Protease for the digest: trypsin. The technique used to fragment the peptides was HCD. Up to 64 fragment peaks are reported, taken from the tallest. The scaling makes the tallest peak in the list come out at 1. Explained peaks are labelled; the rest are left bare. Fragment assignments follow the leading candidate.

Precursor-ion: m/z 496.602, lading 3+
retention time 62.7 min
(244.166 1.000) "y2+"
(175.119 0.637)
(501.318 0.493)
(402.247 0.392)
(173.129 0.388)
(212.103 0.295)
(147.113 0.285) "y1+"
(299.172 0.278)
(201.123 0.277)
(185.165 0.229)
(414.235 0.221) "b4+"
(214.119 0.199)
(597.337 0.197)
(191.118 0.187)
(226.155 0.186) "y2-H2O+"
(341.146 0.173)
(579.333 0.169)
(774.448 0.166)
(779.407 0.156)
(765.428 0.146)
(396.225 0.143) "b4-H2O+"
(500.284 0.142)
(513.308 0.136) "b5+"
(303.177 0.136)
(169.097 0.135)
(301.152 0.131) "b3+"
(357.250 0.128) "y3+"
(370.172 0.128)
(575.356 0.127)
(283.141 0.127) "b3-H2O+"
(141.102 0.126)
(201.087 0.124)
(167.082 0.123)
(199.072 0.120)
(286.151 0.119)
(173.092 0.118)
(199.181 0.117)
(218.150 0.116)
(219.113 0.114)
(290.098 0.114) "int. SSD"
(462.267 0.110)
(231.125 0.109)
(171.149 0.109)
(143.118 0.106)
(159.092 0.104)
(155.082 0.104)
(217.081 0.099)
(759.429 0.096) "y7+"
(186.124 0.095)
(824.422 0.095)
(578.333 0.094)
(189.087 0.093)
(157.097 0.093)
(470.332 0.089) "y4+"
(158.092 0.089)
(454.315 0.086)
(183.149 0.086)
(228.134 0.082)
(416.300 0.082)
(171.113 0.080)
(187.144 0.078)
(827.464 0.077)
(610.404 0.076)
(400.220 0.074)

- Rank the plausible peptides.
  DGKLVSESSDILPK
Reliability: 0.99
Close rivals: none in contention